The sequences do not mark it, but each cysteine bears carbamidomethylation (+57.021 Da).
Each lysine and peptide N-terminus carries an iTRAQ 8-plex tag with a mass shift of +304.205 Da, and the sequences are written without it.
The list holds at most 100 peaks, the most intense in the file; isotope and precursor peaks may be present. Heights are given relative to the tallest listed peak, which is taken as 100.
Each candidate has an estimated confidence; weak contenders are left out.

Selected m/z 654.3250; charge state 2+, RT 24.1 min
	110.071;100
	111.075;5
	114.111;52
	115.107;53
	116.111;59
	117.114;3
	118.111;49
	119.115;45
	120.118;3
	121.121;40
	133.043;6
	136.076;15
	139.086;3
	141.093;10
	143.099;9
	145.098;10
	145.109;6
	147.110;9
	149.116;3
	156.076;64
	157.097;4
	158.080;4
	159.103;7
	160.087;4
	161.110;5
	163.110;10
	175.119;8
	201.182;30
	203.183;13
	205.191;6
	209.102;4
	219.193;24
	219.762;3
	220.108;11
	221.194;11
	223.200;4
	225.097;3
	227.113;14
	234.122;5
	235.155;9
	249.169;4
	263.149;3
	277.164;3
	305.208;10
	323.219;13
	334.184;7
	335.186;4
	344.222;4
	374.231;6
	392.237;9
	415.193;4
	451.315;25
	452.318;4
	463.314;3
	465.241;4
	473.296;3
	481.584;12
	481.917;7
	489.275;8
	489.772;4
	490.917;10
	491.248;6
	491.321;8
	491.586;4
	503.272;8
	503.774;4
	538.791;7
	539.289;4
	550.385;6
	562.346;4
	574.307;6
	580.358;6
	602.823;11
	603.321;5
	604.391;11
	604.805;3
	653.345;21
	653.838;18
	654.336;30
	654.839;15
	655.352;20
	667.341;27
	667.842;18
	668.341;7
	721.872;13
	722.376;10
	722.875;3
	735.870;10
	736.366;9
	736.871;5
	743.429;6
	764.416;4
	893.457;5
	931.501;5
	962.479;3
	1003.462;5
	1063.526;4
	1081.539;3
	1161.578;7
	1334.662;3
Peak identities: 156.076 is y1, 227.113 is y2, 415.193 is y4, 392.237 is b1, 491.321 is b2, 604.391 is b3, 764.416 is b4, 893.457 is b5, 1081.539 is b7, 209.102 is y2-H2O, 473.296 is b2-H2O, 962.479 is b6-H2O, 1063.526 is b7-H2O, 463.314 is a2, 110.071 is imm(H), 133.043 is imm(C(cam)), 305.208 is intact tag, 114.111 is reporter ion, 115.107 is reporter ion, 116.111 is reporter ion, 117.114 is reporter ion, 118.111 is reporter ion, 119.115 is reporter ion, 120.118 is reporter ion, 121.121 is reporter ion, 111.075 is imm(H) 13C
Best hit: SVICESTAH
Confidence in the match: good, 90%
Share of listed intensity explained: 46%
Observed mass: 1306.635 Da
Residues the ladder does not order: S6-T7

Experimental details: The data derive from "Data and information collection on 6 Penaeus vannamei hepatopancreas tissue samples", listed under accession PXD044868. The analysed material came from Penaeus vannamei. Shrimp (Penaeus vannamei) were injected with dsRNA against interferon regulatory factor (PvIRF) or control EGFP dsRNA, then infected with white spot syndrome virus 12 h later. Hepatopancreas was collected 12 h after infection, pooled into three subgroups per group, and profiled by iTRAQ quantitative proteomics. Experimental condition: material: hepatopancreas; treatment: white spot syndrome virus infection; time: 12 h post infection. The peptides result from digestion with trypsin. The instrument used was Q Exactive HF.